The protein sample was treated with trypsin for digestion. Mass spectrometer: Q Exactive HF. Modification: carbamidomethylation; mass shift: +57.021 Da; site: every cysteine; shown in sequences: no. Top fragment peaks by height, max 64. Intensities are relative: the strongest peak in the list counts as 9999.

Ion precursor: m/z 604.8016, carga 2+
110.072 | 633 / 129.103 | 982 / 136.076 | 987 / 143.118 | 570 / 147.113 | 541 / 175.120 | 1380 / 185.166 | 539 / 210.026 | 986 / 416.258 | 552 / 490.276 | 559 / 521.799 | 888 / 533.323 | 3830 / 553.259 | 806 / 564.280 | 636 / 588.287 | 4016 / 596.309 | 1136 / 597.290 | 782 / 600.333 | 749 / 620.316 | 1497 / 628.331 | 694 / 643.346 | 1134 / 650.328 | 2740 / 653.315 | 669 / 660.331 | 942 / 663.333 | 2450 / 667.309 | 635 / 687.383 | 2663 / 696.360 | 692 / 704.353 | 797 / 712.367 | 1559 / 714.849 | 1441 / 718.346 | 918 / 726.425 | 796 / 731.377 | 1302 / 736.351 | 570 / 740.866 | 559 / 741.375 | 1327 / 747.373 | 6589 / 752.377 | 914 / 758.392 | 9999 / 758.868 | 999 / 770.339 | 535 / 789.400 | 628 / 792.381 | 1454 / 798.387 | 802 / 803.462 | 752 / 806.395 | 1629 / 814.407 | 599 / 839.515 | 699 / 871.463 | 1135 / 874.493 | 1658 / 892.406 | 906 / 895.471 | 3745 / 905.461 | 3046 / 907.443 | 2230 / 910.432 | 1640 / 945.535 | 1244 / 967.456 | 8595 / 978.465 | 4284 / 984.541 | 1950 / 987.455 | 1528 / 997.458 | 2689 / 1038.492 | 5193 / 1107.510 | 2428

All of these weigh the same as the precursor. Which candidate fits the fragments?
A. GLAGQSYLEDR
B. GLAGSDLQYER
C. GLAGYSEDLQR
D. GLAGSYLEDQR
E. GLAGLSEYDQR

The answer is GLAGYSEDLQR, option C. Matched b and y ions stand at 4 for A, 4 for B, 7 for C, 5 for D and 5 for E.

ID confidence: 99%
What each peak is: Y immonium = 136.08, a2 = 143.12, y1 = 175.12, y3 = 416.26, y5 = 660.33, y6 = 747.37, y7 = 910.43, y8 = 967.46, y9 = 1038.49